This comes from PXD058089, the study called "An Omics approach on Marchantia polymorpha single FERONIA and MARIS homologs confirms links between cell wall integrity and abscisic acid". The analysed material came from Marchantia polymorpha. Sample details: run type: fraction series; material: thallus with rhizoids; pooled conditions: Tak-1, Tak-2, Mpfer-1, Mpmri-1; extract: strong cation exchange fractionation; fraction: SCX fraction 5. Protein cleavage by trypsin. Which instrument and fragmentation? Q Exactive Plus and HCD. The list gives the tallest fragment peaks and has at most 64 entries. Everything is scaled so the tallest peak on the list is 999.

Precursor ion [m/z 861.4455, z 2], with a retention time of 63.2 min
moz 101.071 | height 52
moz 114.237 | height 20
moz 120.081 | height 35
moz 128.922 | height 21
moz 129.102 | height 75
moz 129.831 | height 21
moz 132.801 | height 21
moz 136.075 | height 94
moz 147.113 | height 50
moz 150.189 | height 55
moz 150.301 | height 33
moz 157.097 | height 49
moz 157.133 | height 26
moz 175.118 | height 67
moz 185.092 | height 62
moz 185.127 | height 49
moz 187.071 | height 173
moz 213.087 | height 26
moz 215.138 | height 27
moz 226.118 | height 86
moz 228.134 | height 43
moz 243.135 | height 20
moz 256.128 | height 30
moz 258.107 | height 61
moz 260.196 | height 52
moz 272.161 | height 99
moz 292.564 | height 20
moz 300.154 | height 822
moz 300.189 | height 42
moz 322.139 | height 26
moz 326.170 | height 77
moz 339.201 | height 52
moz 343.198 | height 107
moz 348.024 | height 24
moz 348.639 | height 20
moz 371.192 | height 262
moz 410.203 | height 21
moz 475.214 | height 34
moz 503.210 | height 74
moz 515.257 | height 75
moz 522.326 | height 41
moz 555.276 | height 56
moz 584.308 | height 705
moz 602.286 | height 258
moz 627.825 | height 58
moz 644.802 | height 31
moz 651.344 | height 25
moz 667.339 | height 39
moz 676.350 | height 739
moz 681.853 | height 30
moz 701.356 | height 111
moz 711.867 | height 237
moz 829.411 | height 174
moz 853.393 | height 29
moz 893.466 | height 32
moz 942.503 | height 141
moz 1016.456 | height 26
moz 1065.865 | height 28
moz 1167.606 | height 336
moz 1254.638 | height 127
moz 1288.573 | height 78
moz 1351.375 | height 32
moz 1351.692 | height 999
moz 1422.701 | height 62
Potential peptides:
* GELAPSPQLQVSGGPER, high
Modified residues: none; Molecular formula: C73H120N22O26; Precursor mass error: +1.2 ppm; Matched intensity: 83%; Bonds covered: 11 of 16; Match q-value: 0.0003; Taxon: Marchantia polymorpha; Measured neutral mass: 1720.876 Da; Residues whose order the peaks leave open: G1-E2, P7-Q8, G13-E16
Annotation:
y13 1351.692
b3 300.154
y13++ 676.350
y11++ 584.308
y11 1167.606
b4 371.192
y6 602.286
y14++ 711.867
y8 829.411
b2 187.071
y9 942.503
y12 1254.638
y7 701.356
a4 343.198
a3 272.161
int. PQ 226.118
y5 515.257
y1 175.118
int. PS 185.092
y12++ 627.825
b6 555.276
immonium Q 101.071
int. PQL 339.201
int. LA 185.127
int. PS-CO 157.097
int. QV 228.134
y13-H2O++ 667.339
b9 893.466
int. APS 256.128
int. EL-CO 215.138
int. LA-CO 157.133
int. PSPQLQ 651.344
int. PSPQ 410.203
int. EL 243.135